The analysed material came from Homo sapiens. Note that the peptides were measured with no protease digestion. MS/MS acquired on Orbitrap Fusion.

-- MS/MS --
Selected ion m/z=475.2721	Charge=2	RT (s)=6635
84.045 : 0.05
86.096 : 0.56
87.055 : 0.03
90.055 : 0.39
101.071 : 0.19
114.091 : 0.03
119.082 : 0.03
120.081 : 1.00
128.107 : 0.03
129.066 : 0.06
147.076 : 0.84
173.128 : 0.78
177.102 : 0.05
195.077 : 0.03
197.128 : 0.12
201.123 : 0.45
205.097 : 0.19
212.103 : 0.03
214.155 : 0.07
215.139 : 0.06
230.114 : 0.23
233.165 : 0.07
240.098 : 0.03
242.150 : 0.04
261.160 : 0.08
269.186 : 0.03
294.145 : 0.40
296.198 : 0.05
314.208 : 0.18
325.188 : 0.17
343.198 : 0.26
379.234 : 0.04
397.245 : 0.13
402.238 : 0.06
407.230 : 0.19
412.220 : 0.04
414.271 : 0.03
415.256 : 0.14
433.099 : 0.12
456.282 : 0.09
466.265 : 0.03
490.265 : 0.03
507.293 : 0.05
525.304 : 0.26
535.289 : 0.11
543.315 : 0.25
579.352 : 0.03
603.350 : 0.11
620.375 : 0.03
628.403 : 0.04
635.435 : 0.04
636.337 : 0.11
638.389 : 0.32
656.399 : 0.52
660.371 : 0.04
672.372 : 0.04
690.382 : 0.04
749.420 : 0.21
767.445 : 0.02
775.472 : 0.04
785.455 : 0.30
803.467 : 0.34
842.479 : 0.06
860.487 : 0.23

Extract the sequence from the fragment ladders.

Precursor m/z = 475.2721, charge = 2+, neutral mass = 948.530 Da.

The y-ion series, read from the C-terminus, with a start of 19.018 (water plus a proton):
y1 90.055: +71.037 = A
y2 147.076: +57.021 = G
y3 294.145: +147.069 = F
y4 407.230: +113.085 = L/I
y5 535.289: +128.059 = Q
y6 636.337: +101.048 = T
y7 749.420: +113.083 = L/I
Step from the final y ion to the whole peptide (MH+): 200.12 = a gap consistent with L/I + S, or T + V

b ions, from the N-terminus, starting at a proton (1.007):
b2 201.123: +200.116 = a gap consistent with L/I + S, or T + V
b3 314.208: +113.085 = L/I
b4 415.256: +101.048 = T
b5 543.315: +128.059 = Q
b6 656.399: +113.084 = L/I
b7 803.467: +147.068 = F
b8 860.487: +57.020 = G
Step from the last b ion to MH+ less water: 71.04 = A

That gives {200.116}LTQLFGA; these steps do not settle the rest. Read L as L or I.

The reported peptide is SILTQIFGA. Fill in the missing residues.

SI accounts for the 200.116 gap (calc. 200.116).
Peptide mass: 948.528 Da (calculated).

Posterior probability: 99%
Peak identities:
ion	m/z
immonium Q-NH3	84.045
immonium L/I	86.096
y1	90.055
immonium Q	101.071
immonium F	120.081
y2-H2O	129.066
y2	147.076
a2	173.128
internal FG-CO	177.102
internal LT-H2O	197.128
b2	201.123
internal FG	205.097
internal TQ-H2O	212.103
internal QI-CO	214.155
internal LT	215.139
internal TQ	230.114
internal IF-CO	233.165
internal QI	242.150
internal IF	261.160
y3	294.145
b3-H2O	296.198
b3	314.208
internal LTQ-H2O	325.188
internal LTQ	343.198
b4-H2O	397.245
y4	407.230
b4	415.256
internal ILTQ	456.282
precursor-H2O^2+	466.265
internal TQIF	490.265
b5-H2O	525.304
y5	535.289
b5	543.315
a6	628.403
y6	636.337
b6-H2O	638.389
b6	656.399
y7	749.420
a7	775.472
b7-H2O	785.455
b7	803.467
b8-H2O	842.479
b8	860.487